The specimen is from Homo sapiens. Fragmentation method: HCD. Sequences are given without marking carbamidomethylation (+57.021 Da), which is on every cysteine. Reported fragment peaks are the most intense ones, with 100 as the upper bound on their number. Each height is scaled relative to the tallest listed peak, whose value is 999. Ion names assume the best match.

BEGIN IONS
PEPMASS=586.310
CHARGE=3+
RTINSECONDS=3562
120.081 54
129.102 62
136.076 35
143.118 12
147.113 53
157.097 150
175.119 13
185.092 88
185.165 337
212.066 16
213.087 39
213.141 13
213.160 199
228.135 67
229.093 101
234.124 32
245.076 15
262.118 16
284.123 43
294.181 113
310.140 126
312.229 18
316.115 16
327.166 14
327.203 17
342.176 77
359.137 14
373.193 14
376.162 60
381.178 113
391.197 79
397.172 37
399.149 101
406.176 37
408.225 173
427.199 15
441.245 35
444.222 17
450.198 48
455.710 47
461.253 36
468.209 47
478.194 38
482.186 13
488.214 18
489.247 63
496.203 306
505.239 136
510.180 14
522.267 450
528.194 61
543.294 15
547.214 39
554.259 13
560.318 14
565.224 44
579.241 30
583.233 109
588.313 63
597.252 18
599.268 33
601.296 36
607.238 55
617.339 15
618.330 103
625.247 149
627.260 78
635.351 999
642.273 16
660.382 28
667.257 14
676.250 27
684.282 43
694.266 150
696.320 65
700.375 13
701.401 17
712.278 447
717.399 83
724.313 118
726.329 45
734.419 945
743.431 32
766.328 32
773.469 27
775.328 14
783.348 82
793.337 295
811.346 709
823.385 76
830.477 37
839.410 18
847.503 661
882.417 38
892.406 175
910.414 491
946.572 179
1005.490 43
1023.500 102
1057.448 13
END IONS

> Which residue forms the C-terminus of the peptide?
Lysine [K].

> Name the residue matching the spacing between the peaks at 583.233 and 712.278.
Difference 129.045, in line with glutamate (E) (residue mass 129.043).

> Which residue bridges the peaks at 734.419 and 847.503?
The spacing comes out at 113.084. That corresponds to leucine or isoleucine (L/I), residue mass 113.084.

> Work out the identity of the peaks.
y1 +K = 147.113, y2 +F = 294.181, y3 +N = 408.225, y4 +N = 522.267, y5 +L = 635.351, y6 +V = 734.419, y7 +I = 847.503, y8 +V = 946.572, b2 +SP = 185.092, b4 +PD = 397.172, b5 +A = 468.209, b6 +D = 583.233, b7 +E = 712.278, b8 +V = 811.346, b9 +V = 910.414, b10 +I = 1023.500, y1-H2O = 129.102, y3-NH3 = 391.197, y4-NH3 = 505.239, y5-NH3 = 618.330, y6-NH3 = 717.399, y7-NH3 = 830.477, b5-H2O = 450.198, b6-H2O = 565.224, b7-H2O = 694.266, b8-H2O = 793.337, b9-H2O = 892.406, b10-H2O = 1005.490, a2 = 157.097, a7 = 684.282, a8 = 783.348, a9 = 882.417, int. VI-CO = 185.165, int. PD = 213.087, int. VI = 213.160, int. LN = 228.135, int. NN = 229.093, int. NF-CO = 234.124, int. DE = 245.076, int. NF = 262.118, int. PDA = 284.123, int. PPD = 310.140, int. VVI = 312.229, int. ADE = 316.115, int. VLN = 327.203, int. LNN = 342.176, int. NNF = 376.162, int. PPDA = 381.178, int. PDAD = 399.149, int. VLNN = 441.245, int. LNNF = 489.247, int. PPDAD = 496.203, int. PDADE = 528.194, int. PPDADE = 625.247, int. PDADEV = 627.260, imm F = 120.081

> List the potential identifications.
{"SPPDADEVVIVLNNFK": "99%"}

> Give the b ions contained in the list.
b2, b4, b5, b6, b7, b8, b9 and b10.

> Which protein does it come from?
UDP-glucose:glycoprotein glucosyltransferase 1 (UGGT1, Q9NYU2), residues 1186 to 1201.

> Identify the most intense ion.
At m/z 635.351 the ion is y5, which denotes the last 5 residues (LNNFK), charge 1+.